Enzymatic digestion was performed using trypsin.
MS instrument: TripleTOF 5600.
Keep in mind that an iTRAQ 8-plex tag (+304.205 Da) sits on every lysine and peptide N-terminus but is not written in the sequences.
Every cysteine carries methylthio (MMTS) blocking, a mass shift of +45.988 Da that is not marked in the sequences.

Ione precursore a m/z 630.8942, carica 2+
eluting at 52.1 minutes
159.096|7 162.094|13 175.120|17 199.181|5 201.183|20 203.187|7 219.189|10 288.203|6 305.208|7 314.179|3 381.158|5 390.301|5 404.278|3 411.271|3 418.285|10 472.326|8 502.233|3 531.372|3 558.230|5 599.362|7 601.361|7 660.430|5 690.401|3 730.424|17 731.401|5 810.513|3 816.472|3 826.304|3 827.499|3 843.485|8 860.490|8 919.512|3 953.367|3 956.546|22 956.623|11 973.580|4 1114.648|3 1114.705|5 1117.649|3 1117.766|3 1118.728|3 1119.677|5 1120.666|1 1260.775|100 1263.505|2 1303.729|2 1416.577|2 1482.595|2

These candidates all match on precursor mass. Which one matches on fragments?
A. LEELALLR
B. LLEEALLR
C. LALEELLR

B: LLEEALLR. Per candidate, the matched b and y ions number 6 for A, 10 for B and 5 for C.

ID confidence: secure
Annotation: [(175.120, "y1"), (288.203, "y2"), (390.301, "a1"), (472.326, "y4"), (531.372, "b2"), (601.361, "y5"), (660.430, "b3"), (730.424, "y6"), (843.485, "y7"), (860.490, "b5"), (973.580, "b6"), (1260.775, "precursor")]